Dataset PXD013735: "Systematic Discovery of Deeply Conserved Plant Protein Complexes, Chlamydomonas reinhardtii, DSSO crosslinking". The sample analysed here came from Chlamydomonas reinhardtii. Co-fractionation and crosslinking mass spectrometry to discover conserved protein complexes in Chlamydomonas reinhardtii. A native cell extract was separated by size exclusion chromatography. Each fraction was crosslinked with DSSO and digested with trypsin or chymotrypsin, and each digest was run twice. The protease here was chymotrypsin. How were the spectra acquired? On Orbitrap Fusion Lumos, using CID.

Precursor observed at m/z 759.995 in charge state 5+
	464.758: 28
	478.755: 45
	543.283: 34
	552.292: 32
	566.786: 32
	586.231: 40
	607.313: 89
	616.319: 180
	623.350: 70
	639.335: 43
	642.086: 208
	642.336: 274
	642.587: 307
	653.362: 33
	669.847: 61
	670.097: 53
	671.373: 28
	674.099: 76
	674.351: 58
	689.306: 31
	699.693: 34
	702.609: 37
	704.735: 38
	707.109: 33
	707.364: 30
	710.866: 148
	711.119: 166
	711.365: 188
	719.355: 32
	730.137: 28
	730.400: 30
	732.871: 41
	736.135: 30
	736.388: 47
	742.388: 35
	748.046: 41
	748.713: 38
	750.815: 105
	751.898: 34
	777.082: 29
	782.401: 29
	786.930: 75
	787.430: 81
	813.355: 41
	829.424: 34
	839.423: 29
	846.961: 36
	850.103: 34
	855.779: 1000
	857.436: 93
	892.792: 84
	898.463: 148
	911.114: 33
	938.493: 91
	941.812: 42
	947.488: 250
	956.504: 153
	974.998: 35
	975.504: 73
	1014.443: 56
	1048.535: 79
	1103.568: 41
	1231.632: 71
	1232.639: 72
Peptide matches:
- EKQVSVDAVFQPNEM[+15.9949]IDTIAITKGHGVQGVVQRW, probability 60%
- other, probability 40%
Fragment assignments:
mz,ion
478.755,b9 2+
543.283,b10-H2O 2+
552.292,b10 2+
607.313,b11-H2O 2+
616.319,b11 2+
653.362,b6-H2O
671.373,b6
839.423,b8-H2O
855.779,y23 3+
857.436,b8
898.463,y24 3+
938.493,b9-H2O
947.488,y25 3+
956.504,b9
975.504,b27 3+
1103.568,b10
1231.632,b11
1232.639,b11 iso1